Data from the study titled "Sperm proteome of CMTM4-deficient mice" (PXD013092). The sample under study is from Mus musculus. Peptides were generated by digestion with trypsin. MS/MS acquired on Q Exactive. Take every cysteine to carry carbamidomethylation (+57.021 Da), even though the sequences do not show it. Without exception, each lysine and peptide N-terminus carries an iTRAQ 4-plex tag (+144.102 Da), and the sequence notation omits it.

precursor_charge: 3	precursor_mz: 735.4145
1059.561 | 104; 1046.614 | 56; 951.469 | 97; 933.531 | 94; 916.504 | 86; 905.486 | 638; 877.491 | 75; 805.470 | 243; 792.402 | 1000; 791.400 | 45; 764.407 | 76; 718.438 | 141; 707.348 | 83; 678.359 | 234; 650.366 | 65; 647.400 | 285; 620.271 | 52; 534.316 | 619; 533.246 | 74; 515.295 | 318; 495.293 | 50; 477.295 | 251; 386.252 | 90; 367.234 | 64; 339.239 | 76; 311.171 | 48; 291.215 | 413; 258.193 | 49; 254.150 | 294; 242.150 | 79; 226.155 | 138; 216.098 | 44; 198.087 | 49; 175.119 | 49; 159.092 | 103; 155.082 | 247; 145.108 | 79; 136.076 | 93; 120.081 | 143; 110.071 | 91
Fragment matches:
291.22 → y1 +K
477.30 → y2 +W
534.32 → y3 +G
647.40 → y4 +I
718.44 → y5 +A
805.47 → y6 +S
933.53 → y7 +Q
1046.61 → y8 +I
258.19 → b1 +L
386.25 → b2 +Q
515.30 → b3 +E
678.36 → b4 +Y
792.40 → b5 +N
905.49 → b6 +I
1059.56 → b8 +PG
916.50 → y7-NH3
650.37 → a4
764.41 → a5
877.49 → a6
155.08 → PG internal
198.09 → QS-H2O internal
216.10 → QS internal
242.15 → IQ internal
254.15 → PGV internal
367.23 → IPGV internal
495.29 → PGVIQ internal
136.08 → imm Y
159.09 → imm W
145.11 → whole tag
Peptide call: LQEYNIPGVIQSAIGWK
ID confidence: 99%
Alternatives: none in contention
Error: -1.3 ppm
From protein: Phosphatidate cytidylyltransferase 2 (Cds2, Q99L43)
Protein positions: 311-327
Protein's organism: Mus musculus
Measured neutral mass: 2203.222 Da
Stretches of unproven order: P7-G8